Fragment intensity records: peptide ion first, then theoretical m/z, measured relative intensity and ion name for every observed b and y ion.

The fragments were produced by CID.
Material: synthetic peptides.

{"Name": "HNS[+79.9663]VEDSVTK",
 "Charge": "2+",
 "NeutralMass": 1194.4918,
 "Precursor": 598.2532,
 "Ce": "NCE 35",
 "x": [248.160, 252.109, 434.261, 518.176, 525.200, 529.724, 549.288, 647.219, 678.330, 762.245, 777.399, 944.397, 1058.440],
 "I": [20, 30, 60, 10, 20, 50, 999, 10, 20, 40, 40, 20, 20],
 "label": ["y2", "b2", "y4", "b4", "b9 2+", "y9 2+", "y5", "b5", "y6", "b6", "y7", "y8", "y9"]}

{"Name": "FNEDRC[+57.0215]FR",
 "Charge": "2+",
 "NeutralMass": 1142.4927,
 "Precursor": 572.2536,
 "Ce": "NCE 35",
 "x": [175.119, 262.119, 319.663, 322.187, 377.177, 391.161, 441.698, 482.218, 498.719, 506.188, 638.319, 662.289, 753.346, 822.320, 969.388],
 "I": [80, 100, 999, 90, 549, 40, 50, 290, 60, 70, 90, 60, 10, 100, 160],
 "label": ["y1", "b2", "y4 2+", "y2", "y5 2+", "b3", "y6 2+", "y3", "y7 2+", "b4", "y4", "b5", "y5", "b6", "b7"]}

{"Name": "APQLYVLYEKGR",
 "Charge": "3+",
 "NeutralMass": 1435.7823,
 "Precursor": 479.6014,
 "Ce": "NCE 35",
 "x": [169.097, 326.674, 360.235, 383.216, 410.240, 432.751, 489.278, 514.282, 570.824, 573.303, 631.843, 634.854, 652.341, 672.372, 683.380, 785.456],
 "I": [53, 105, 26, 131, 53, 105, 53, 263, 368, 26, 53, 999, 79, 26, 184, 26],
 "label": ["b2", "y5 2+", "y3", "y6 2+", "b4", "y7 2+", "y4", "y8 2+", "y9 2+", "b5", "b11 2+", "y10 2+", "y5", "b6", "y11 2+", "b7"]}

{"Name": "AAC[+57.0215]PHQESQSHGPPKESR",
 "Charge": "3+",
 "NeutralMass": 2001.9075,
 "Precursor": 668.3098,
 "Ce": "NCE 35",
 "x": [262.151, 303.112, 357.201, 441.182, 454.241, 497.757, 505.211, 537.224, 561.786, 605.302, 616.341, 617.257, 645.768, 694.294, 713.394, 733.853, 742.820, 770.416, 794.325, 802.382, 806.868, 850.909, 871.389, 907.474, 914.905, 930.924, 1009.416, 1096.448, 1290.528],
 "I": [70, 50, 40, 10, 20, 30, 10, 40, 50, 80, 40, 50, 60, 20, 120, 120, 10, 210, 50, 90, 30, 999, 100, 20, 10, 100, 10, 40, 20],
 "label": ["y2", "b3", "y6 2+", "b8 2+", "y8 2+", "y9 2+", "b9 2+", "b5", "y10 2+", "y11 2+", "y5", "b11 2+", "b12 2+", "b13 2+", "y6", "y13 2+", "b14 2+", "y7", "b7", "y14 2+", "b15 2+", "y15 2+", "b16 2+", "y8", "b17 2+", "y16 2+", "b9", "b10", "b12"]}

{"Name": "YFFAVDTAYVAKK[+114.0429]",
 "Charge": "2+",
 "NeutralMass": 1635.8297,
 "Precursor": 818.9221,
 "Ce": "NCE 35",
 "x": [261.156, 311.139, 389.251, 458.207, 460.288, 529.245, 554.803, 559.356, 590.322, 628.313, 663.856, 722.420, 737.390, 743.340, 793.457, 844.388, 894.504, 915.425, 1009.531, 1078.488, 1108.600, 1177.556, 1179.637, 1248.594, 1326.705, 1376.688],
 "I": [170, 180, 320, 230, 450, 250, 10, 330, 10, 210, 170, 699, 40, 120, 340, 70, 370, 170, 999, 140, 380, 130, 290, 110, 140, 40],
 "label": ["y1", "b2", "y2", "b3", "y3", "b4", "y9 2+", "y4", "y10 2+", "b5", "y11 2+", "y5", "y12 2+", "b6", "y6", "b7", "y7", "b8", "y8", "b9", "y9", "b10", "y10", "b11", "y11", "b12"]}

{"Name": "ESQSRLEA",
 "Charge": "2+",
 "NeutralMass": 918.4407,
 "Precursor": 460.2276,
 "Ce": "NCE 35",
 "x": [217.082, 219.098, 332.182, 345.140, 351.182, 352.190, 395.706, 415.704, 432.173, 488.283, 575.315, 588.274, 701.358, 703.373, 790.405, 830.400],
 "I": [23, 159, 125, 34, 23, 102, 23, 999, 23, 148, 261, 45, 159, 91, 91, 11],
 "label": ["b2", "y2", "y3", "b3", "b6 2+", "y6 2+", "y7 2+", "b7 2+", "b4", "y4", "y5", "b5", "b6", "y6", "y7", "b7"]}

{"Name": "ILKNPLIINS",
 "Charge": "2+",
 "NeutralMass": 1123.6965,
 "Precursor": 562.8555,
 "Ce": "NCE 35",
 "x": [220.093, 227.175, 333.177, 446.261, 449.771, 453.313, 469.313, 506.314, 510.334, 656.398, 679.450, 792.534, 898.536, 905.618],
 "I": [197, 16, 213, 65, 33, 147, 131, 98, 410, 262, 131, 982, 49, 999],
 "label": ["y2", "b2", "y3", "y4", "y8 2+", "b8 2+", "b4", "y9 2+", "b9 2+", "y6", "b6", "b7", "y8", "b8"]}

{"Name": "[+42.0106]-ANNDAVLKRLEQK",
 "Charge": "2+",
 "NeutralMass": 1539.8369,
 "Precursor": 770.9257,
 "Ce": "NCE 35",
 "x": [228.098, 275.171, 342.141, 404.214, 457.168, 457.793, 507.327, 512.780, 517.298, 528.205, 542.846, 569.322, 600.359, 627.273, 633.844, 657.380, 673.399, 697.873, 714.402, 740.357, 801.494, 868.452, 914.578, 1013.647, 1024.553, 1084.684, 1137.637, 1199.711, 1266.680, 1313.754, 1394.739],
 "I": [20, 90, 50, 30, 500, 130, 20, 50, 150, 789, 999, 50, 120, 390, 180, 180, 699, 490, 310, 160, 480, 40, 779, 340, 210, 300, 140, 100, 529, 30, 40],
 "label": ["b2", "y2", "b3", "y3", "b4", "y7 2+", "y8 2+", "b9 2+", "y4", "b5", "y9 2+", "b10 2+", "y10 2+", "b6", "b11 2+", "y11 2+", "y5", "b12 2+", "y12 2+", "b7", "y6", "b8", "y7", "y8", "b9", "y9", "b10", "y10", "b11", "y11", "b12"]}

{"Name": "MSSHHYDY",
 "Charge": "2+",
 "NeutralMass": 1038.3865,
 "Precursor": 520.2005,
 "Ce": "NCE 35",
 "x": [182.081, 219.080, 297.108, 372.150, 411.164, 429.664, 443.171, 454.680, 460.171, 580.230, 597.230, 734.289, 743.293, 821.321, 858.320, 908.353],
 "I": [130, 30, 110, 40, 160, 999, 30, 110, 80, 130, 80, 50, 160, 140, 160, 140],
 "label": ["y1", "b2", "y2", "b6 2+", "y6 2+", "b7 2+", "b4", "y7 2+", "y3", "b5", "y4", "y5", "b6", "y6", "b7", "y7"]}

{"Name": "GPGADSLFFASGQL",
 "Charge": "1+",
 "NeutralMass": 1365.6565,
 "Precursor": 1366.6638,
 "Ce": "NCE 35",
 "x": [398.167, 475.251, 485.199, 598.283, 622.320, 745.352, 769.388, 882.472, 892.420, 963.457, 969.504, 1050.489, 1084.531, 1107.510, 1155.568, 1212.589, 1235.569, 1309.642],
 "I": [70, 20, 20, 60, 120, 160, 240, 40, 270, 450, 120, 300, 10, 190, 10, 60, 999, 30],
 "label": ["b5", "y5", "b6", "b7", "y6", "b8", "y7", "y8", "b9", "b10", "y9", "b11", "y10", "b12", "y11", "y12", "b13", "y13"]}

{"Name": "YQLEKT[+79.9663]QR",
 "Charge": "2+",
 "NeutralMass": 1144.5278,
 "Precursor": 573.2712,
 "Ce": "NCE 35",
 "x": [175.119, 292.129, 303.178, 371.168, 405.213, 427.710, 484.192, 491.740, 534.256, 612.286, 662.351, 741.329, 843.365, 854.413, 971.423],
 "I": [60, 839, 759, 100, 280, 230, 150, 120, 509, 240, 480, 250, 180, 999, 60],
 "label": ["y1", "b2", "y2", "y5 2+", "b3", "y6 2+", "y3", "y7 2+", "b4", "y4", "b5", "y5", "b6", "y6", "b7"]}

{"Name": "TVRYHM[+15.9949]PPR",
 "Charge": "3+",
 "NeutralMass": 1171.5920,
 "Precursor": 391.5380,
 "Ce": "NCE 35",
 "x": [175.119, 185.116, 201.123, 258.634, 272.172, 327.163, 329.177, 357.224, 369.224, 402.695, 408.695, 486.745, 516.260, 536.279, 657.347],
 "I": [125, 83, 42, 250, 125, 83, 624, 83, 999, 541, 42, 624, 208, 125, 291],
 "label": ["y1", "y3 2+", "b2", "y4 2+", "y2", "y5 2+", "b5 2+", "b3", "y3", "b6 2+", "y6 2+", "y7 2+", "y4", "y8 2+", "b5"]}

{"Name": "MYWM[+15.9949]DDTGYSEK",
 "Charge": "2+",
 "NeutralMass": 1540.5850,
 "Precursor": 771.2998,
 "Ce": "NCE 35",
 "x": [276.155, 295.111, 363.187, 481.190, 526.251, 583.272, 624.248, 628.226, 684.320, 705.780, 743.253, 799.347, 858.280, 914.374, 959.327, 1016.349, 1061.409, 1179.412, 1247.489, 1266.444, 1395.487, 1410.552],
 "I": [10, 50, 140, 90, 50, 130, 999, 100, 130, 110, 70, 120, 50, 380, 40, 30, 320, 90, 310, 20, 20, 20],
 "label": ["y2", "b2", "y3", "b3", "y4", "y5", "y10 2+", "b4", "y6", "y11 2+", "b5", "y7", "b6", "y8", "b7", "b8", "y9", "b9", "y10", "b10", "b11", "y11"]}

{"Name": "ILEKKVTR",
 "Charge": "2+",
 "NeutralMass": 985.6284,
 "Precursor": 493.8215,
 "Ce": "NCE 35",
 "x": [175.119, 227.175, 276.167, 316.216, 356.218, 375.235, 380.737, 406.766, 437.279, 484.313, 503.330, 612.408, 631.425, 711.476, 760.468, 812.524, 873.552],
 "I": [120, 300, 130, 190, 130, 390, 340, 20, 979, 999, 709, 80, 629, 50, 879, 70, 60],
 "label": ["y1", "b2", "y2", "y5 2+", "b3", "y3", "y6 2+", "b7 2+", "y7 2+", "b4", "y4", "b5", "y5", "b6", "y6", "b7", "y7"]}